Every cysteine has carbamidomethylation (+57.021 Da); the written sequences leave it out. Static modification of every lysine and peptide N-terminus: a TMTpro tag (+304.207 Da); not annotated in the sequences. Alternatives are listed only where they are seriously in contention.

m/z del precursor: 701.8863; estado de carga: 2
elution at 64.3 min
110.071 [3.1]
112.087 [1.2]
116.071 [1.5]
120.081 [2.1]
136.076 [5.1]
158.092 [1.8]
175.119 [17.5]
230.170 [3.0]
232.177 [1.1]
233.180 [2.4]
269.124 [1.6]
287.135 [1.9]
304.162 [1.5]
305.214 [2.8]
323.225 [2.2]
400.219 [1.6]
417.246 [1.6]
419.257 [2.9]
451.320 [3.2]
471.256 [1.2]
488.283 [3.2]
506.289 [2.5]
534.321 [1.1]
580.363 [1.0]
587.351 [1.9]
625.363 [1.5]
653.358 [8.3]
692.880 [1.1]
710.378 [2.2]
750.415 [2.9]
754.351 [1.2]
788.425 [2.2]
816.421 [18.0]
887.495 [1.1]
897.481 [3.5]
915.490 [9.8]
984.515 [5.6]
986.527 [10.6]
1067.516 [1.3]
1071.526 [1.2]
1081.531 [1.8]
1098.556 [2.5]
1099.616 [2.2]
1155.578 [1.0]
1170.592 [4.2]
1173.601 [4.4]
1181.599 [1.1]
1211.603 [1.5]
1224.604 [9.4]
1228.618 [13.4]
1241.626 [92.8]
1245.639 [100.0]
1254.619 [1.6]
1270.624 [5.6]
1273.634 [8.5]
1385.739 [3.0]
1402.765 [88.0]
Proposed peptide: NSFYVALER (prob. 99%)
PTMs: only the fixed ones | Formula: C58[13C]7H100N14[15N]2O18 | Calculated mass: 1401.7577 Da | Matched intensity: 42% | Residues whose order the peaks leave open: none
Ion assignments: 175.119 y(1); 304.162 y(2); 417.246 y(3); 488.283 y(4); 587.351 y(5); 750.415 y(6); 897.481 y(7); 984.515 y(8); 419.257 b(1); 506.289 b(2); 653.358 b(3); 816.421 b(4); 915.490 b(5); 986.527 b(6); 1099.616 b(7); 158.092 y(1)-NH3; 287.135 y(2)-NH3; 400.219 y(3)-NH3; 471.256 y(4)-NH3; 625.363 a(3); 788.425 a(4); 887.495 a(5); 692.880 parent-H2O^2; 1402.765 parent; 112.087 imm R-NH3; 120.081 imm F; 136.076 imm Y; 305.214 cleaved tag

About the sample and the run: Source species: Rattus norvegicus. Experimental condition: material: hippocampus; time: aged (70 weeks old at start); tmt mix: ethanol gavage and water gavage rats; fraction: 4. Cleavage enzyme: trypsin. These spectra were measured on Q Exactive HF.